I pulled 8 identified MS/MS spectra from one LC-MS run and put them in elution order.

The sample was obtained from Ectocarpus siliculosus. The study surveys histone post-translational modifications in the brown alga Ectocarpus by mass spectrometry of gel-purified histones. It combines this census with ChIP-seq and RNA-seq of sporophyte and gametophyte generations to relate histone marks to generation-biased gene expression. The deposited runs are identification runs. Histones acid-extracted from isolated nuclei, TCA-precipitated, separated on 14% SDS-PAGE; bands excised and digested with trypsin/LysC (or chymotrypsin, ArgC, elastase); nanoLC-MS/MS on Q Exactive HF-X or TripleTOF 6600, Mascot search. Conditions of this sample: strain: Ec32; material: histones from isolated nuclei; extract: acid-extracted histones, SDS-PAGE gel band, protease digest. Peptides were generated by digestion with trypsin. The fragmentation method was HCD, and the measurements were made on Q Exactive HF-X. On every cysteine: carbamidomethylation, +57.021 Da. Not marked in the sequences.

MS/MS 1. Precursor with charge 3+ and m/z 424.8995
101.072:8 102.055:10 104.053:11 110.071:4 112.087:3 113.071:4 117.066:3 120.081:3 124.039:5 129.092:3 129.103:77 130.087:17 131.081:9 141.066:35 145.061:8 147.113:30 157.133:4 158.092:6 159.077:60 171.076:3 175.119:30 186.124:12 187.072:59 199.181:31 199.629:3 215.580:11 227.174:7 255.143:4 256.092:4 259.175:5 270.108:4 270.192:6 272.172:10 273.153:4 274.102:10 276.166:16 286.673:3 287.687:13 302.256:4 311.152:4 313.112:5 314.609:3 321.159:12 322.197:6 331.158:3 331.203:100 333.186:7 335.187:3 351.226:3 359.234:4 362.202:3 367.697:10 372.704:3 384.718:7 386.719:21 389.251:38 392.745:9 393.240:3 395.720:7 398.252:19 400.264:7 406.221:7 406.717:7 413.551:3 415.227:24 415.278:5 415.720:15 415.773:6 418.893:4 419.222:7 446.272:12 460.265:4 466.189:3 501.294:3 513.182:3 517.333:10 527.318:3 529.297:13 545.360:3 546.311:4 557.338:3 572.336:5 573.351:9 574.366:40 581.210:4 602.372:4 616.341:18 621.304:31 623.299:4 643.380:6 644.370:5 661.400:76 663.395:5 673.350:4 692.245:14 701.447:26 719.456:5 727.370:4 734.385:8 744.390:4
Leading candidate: RLQMQSEKPR
Reliability: good, 90%
Elemental formula: C52H93N19O16S | Theoretical neutral mass: 1271.6768 Da | Protein's organism: Ectocarpus siliculosus | Precursor neutral mass: 1271.677 Da
Identified fragments: 101.072 immonium Q, 102.055 immonium E, 104.053 immonium M, 112.087 immonium R-NH3, 158.092 y(1)-NH3+, 175.119 y(1)+, 199.629 b(3)++, 255.143 y(2)-NH3+, 270.192 b(2)+, 272.172 y(2)+, 372.704 y(6)++, 398.252 b(3)+, 400.264 y(3)+, 418.893 prec-H2O+++, 419.222 prec-NH3+++, 501.294 a(4)+, 529.297 b(4)+, 616.341 y(5)+, 744.390 b(6)+

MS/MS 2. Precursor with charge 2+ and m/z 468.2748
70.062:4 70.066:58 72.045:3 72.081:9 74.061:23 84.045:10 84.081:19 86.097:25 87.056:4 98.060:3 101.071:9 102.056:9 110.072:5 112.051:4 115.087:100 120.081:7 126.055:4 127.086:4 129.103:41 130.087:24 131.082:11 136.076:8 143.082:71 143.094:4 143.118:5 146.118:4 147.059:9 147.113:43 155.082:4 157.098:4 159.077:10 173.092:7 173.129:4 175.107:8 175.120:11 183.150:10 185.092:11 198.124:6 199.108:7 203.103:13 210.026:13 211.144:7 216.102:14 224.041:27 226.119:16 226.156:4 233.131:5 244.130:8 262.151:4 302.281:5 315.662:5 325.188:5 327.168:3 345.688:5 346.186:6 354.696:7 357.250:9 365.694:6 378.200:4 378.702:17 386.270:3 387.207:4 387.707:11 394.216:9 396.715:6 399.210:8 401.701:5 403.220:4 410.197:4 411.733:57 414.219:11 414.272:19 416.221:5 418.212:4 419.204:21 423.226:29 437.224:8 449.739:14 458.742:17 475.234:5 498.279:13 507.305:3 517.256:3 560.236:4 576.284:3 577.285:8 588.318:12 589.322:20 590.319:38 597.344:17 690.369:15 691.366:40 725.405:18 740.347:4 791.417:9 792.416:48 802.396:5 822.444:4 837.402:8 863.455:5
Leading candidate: LPQVVHSR
Reliability: firm, 99%
Elemental formula: C41H70N14O11 | Theoretical neutral mass: 934.5348 Da | Protein's organism: Ectocarpus siliculosus | Precursor neutral mass: 934.535 Da
Identified fragments: 70.066 immonium P, 72.081 immonium V, 84.045 immonium Q-NH3, 86.097 immonium L/I, 101.071 immonium Q, 110.072 immonium H, 175.120 y(1)+, 183.150 a(2)+, 211.144 b(2)+, 262.151 y(2)+, 354.696 y(6)-NH3++, 399.210 y(3)+, 403.220 y(7)-NH3++, 411.733 y(7)++, 498.279 y(4)+, 597.344 y(5)+, 725.405 y(6)+

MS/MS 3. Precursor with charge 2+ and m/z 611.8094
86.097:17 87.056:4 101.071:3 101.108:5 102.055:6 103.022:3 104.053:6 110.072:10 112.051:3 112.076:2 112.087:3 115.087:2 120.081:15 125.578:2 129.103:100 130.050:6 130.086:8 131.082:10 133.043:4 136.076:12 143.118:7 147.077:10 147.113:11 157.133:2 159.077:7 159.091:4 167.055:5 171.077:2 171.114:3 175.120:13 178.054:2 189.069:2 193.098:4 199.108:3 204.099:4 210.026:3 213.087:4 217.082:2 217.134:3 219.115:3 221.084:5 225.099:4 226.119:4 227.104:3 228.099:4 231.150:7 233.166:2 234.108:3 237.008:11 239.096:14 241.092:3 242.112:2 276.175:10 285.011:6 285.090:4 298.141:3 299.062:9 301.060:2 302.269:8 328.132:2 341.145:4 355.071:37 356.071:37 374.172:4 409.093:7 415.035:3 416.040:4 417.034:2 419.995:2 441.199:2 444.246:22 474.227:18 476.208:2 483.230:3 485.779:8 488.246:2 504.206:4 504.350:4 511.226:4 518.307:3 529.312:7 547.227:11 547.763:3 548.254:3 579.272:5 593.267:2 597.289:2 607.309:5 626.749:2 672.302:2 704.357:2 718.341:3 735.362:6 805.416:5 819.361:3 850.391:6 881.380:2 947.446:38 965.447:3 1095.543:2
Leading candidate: KFPDQYPAEK
Reliability: firm, 99%
Elemental formula: C57H83N13O17 | Theoretical neutral mass: 1221.6030 Da | Protein's organism: Ectocarpus siliculosus | Precursor neutral mass: 1221.604 Da
Identified fragments: 101.071 immonium Q, 101.108 a(1)+, 102.055 immonium E, 120.081 immonium F, 129.103 y(1)-H2O+, 130.086 y(1)-NH3+, 136.076 immonium Y, 147.113 y(1)+, 276.175 b(2)+, 298.141 internal-PAE, 341.145 internal-PDQ, 444.246 y(4)+, 474.227 b(8)++, 488.246 b(4)+, 504.206 internal-PDQY, 547.763 y(9)++, 607.309 y(5)+, 718.341 y(6)-NH3+, 735.362 y(6)+, 850.391 y(7)+, 947.446 b(8)+

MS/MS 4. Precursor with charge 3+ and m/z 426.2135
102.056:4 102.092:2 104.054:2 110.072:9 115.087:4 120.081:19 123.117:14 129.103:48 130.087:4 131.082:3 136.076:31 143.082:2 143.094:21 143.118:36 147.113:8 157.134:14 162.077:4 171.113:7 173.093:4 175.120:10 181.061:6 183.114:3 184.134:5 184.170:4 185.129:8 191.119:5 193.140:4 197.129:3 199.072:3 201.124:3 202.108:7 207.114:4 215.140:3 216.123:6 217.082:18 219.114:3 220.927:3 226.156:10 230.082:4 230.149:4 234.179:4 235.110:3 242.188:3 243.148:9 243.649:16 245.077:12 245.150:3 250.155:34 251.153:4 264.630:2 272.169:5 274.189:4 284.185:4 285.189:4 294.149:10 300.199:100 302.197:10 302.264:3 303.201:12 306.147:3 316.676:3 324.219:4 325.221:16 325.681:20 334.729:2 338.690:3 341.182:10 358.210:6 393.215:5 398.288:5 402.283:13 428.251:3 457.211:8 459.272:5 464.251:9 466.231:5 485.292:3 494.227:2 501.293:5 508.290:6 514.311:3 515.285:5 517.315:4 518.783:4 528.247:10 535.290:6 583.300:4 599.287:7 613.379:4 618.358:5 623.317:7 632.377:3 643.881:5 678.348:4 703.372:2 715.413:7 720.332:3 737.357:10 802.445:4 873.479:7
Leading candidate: ALKDSYAAYM(+15.99)K
Reliability: good, 90%
Elemental formula: C57H89N13O18S | Theoretical neutral mass: 1275.6169 Da | Protein's organism: Ectocarpus siliculosus | Precursor neutral mass: 1275.619 Da
Identified fragments: 104.054 immonium M, 129.103 y(1)-H2O+, 130.087 y(1)-NH3+, 136.076 immonium Y, 147.113 y(1)+, 157.134 a(2)+, 185.129 b(2)+, 230.149 y(2)-CH4SO+, 264.630 y(4)++, 294.149 y(2)+, 393.215 y(3)-CH4SO+, 428.251 b(4)+, 457.211 y(3)+, 464.251 y(4)-CH4SO+, 515.285 b(5)+, 528.247 y(4)+, 535.290 y(5)-CH4SO+, 599.287 y(5)+, 678.348 b(6)+

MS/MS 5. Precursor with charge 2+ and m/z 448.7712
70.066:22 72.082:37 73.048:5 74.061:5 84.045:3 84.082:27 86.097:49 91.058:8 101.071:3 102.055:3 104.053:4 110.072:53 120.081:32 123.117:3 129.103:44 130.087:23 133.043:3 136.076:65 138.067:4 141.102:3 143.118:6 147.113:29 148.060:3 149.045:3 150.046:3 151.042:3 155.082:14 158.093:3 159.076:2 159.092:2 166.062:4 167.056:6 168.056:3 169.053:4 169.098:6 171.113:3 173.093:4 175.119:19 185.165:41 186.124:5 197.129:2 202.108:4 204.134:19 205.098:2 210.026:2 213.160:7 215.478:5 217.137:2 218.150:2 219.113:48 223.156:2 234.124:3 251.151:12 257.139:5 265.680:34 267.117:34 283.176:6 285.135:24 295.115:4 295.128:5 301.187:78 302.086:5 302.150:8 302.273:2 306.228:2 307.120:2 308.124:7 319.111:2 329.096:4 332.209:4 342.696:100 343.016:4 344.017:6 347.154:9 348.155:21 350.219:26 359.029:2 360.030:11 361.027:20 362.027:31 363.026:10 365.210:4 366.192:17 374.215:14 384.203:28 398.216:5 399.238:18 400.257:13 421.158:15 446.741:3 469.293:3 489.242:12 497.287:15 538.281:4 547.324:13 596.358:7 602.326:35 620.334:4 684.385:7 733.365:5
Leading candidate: VLHFVPGK
Reliability: firm, 99%
Elemental formula: C44H69N11O9 | Theoretical neutral mass: 895.5280 Da | Protein's organism: Ectocarpus siliculosus | Precursor neutral mass: 895.528 Da
Identified fragments: 70.066 immonium P, 72.082 immonium V, 84.082 immonium K-NH3, 86.097 immonium L/I, 110.072 immonium H, 120.081 immonium F, 129.103 y(1)-H2O+, 130.087 y(1)-NH3+, 147.113 y(1)+, 155.082 internal-PG, 185.165 a(2)+, 186.124 y(2)-H2O+, 197.129 internal-VP, 204.134 y(2)+, 213.160 b(2)+, 223.156 internal-LH-CO, 251.151 internal-LH, 257.139 internal-HF-CO, 283.176 y(3)-H2O+, 285.135 internal-HF, 301.187 y(3)+, 332.209 b(3)-H2O+, 342.696 y(6)++, 350.219 b(3)+, 384.203 internal-HFV, 399.238 y(7)++, 400.257 y(4)+, 469.293 a(4)+, 497.287 b(4)+, 547.324 y(5)+, 596.358 b(5)+, 684.385 y(6)+
Probable co-eluting peptide: YMLDQAR, 2+, precursor 448.72. Ions: 175.119 y(1)+, 374.215 y(3)+, 489.242 y(4)+, 602.326 y(5)+, 733.365 y(6)+

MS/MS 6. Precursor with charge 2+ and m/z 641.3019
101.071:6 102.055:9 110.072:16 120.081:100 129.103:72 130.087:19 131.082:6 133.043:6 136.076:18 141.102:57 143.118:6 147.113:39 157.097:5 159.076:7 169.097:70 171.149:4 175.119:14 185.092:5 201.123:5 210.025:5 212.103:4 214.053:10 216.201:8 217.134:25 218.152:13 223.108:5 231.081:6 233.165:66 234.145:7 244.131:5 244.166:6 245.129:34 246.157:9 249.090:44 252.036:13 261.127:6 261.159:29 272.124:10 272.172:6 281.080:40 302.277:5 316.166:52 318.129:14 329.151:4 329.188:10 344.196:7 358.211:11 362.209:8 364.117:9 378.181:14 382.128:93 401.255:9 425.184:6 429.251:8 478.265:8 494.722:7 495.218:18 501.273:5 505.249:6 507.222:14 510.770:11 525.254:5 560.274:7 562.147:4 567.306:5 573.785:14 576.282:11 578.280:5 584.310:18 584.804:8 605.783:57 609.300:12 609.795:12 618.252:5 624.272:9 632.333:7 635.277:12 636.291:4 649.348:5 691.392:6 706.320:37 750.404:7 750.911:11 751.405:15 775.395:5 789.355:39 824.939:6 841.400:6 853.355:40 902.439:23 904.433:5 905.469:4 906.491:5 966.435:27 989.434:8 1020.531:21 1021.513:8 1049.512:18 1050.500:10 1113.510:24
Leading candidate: APFIM(+15.99)AQECAK
Reliability: firm, 99%
Elemental formula: C55H88N14O17S2 | Theoretical neutral mass: 1280.5893 Da | Precursor neutral mass: 1280.589 Da
Identified fragments: 101.071 immonium Q, 102.055 immonium E, 120.081 immonium F, 129.103 y(1)-H2O+, 130.087 y(1)-NH3+, 133.043 immonium C(cam), 141.102 a(2)+, 147.113 y(1)+, 169.097 b(2)+, 201.123 y(2)-NH3+, 218.152 y(2)+, 316.166 b(3)+, 358.211 internal-PFI, 378.181 y(3)+, 401.255 a(4)+, 429.251 b(4)+, 505.249 internal-PFIM(+15.99), 507.222 y(4)+, 573.785 y(10)-CH4SO++, 576.282 b(5)+, 605.783 y(10)++, 609.300 prec-CH4SO++, 618.252 y(5)-NH3+, 635.277 y(5)+, 706.320 y(6)+, 789.355 y(7)-CH4SO+, 853.355 y(7)+, 902.439 y(8)-CH4SO+, 904.433 b(8)+, 966.435 y(8)+, 1049.512 y(9)-CH4SO+, 1113.510 y(9)+

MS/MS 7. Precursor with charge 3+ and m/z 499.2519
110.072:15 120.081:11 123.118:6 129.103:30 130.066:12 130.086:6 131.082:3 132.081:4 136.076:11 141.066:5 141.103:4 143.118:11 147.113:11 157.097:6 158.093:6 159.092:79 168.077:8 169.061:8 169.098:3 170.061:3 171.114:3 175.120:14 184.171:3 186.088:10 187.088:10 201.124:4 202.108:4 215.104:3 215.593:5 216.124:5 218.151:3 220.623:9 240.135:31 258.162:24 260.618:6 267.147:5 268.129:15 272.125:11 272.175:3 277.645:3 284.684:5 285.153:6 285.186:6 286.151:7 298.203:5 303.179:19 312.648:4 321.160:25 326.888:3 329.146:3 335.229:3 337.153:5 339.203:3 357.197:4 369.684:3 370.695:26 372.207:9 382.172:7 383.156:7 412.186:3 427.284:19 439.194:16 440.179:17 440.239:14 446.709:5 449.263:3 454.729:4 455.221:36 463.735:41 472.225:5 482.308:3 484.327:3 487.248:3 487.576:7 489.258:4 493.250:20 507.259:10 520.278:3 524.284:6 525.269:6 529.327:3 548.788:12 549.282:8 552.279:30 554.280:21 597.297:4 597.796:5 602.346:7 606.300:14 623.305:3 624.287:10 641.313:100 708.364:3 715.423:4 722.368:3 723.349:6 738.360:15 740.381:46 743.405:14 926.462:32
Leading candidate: QGVDGIWVSNHGAR
Reliability: firm, 99%
Elemental formula: C64H98N22O20 | Theoretical neutral mass: 1494.7328 Da | Protein's organism: Ectocarpus siliculosus | Precursor neutral mass: 1494.734 Da
Identified fragments: 110.072 immonium H, 129.103 internal-GV-CO, 143.118 internal-GI-CO, 157.097 internal-GV, 158.093 a(2)+, 159.092 immonium W, 168.077 b(2)-H2O+, 169.061 b(2)-NH3+, 171.114 internal-GI, 175.120 y(1)+, 186.088 b(2)+, 215.104 internal-VD, 220.623 y(4)++, 267.147 b(3)-H2O+, 268.129 b(3)-NH3+, 272.125 internal-GVD, 277.645 y(5)++, 285.153 b(3)+, 286.151 y(3)-NH3+, 303.179 y(3)+, 312.648 y(6)-NH3++, 321.160 y(6)++, 329.146 internal-GVDG, 370.695 y(7)++, 382.172 b(4)-H2O+, 383.156 b(4)-NH3+, 439.194 b(5)-H2O+, 440.179 b(5)-NH3+, 440.239 y(4)+, 454.729 y(8)-H2O++, 455.221 y(8)-NH3++, 463.735 y(8)++, 493.250 prec-H2O+++, 520.278 y(9)++, 548.788 y(10)++, 552.279 b(6)-H2O+, 554.280 y(5)+, 606.300 y(11)++, 623.305 y(6)-H2O+, 624.287 y(6)-NH3+, 641.313 y(6)+, 722.368 y(7)-H2O+, 723.349 y(7)-NH3+, 738.360 b(7)-H2O+, 740.381 y(7)+, 926.462 y(8)+

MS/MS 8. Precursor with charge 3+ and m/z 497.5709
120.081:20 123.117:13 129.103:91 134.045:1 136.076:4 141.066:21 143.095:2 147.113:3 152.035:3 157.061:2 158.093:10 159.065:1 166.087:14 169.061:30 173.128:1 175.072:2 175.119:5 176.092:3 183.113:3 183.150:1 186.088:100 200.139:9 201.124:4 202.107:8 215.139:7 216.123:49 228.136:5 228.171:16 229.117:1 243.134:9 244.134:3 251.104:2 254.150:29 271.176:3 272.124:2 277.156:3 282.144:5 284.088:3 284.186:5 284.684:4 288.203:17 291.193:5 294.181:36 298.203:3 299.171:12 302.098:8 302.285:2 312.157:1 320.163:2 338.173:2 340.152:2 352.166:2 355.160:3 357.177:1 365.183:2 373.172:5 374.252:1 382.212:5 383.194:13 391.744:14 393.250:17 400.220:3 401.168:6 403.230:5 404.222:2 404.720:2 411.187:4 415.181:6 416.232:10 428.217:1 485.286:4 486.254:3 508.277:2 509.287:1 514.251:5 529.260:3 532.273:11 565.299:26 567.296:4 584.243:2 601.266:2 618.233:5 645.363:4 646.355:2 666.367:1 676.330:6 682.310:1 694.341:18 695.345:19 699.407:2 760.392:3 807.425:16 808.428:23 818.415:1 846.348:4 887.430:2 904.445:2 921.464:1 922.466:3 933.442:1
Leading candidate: SDDKGDIDIEDLR
Reliability: good, 90%
Elemental formula: C60H99N17O27 | Theoretical neutral mass: 1489.6896 Da | Protein's organism: Ectocarpus siliculosus | Precursor neutral mass: 1489.691 Da
Identified fragments: 158.093 y(1)-NH3+, 175.072 a(2)+, 175.119 y(1)+, 271.176 y(2)-NH3+, 288.203 y(2)+, 403.230 y(3)+, 532.273 y(4)+, 618.233 b(6)+, 645.363 y(5)+, 760.392 y(6)+, 846.348 b(8)+
Probable co-eluting peptide: ANLEGDVKF, 2+, precursor 496.76. Ions: 166.087 y(1)+, 186.088 b(2)+, 294.181 y(2)+, 299.171 b(3)+, 393.250 y(3)+, 428.217 b(4)+, 508.277 y(4)+, 565.299 y(5)+, 694.341 y(6)+, 807.425 y(7)+, 921.464 y(8)+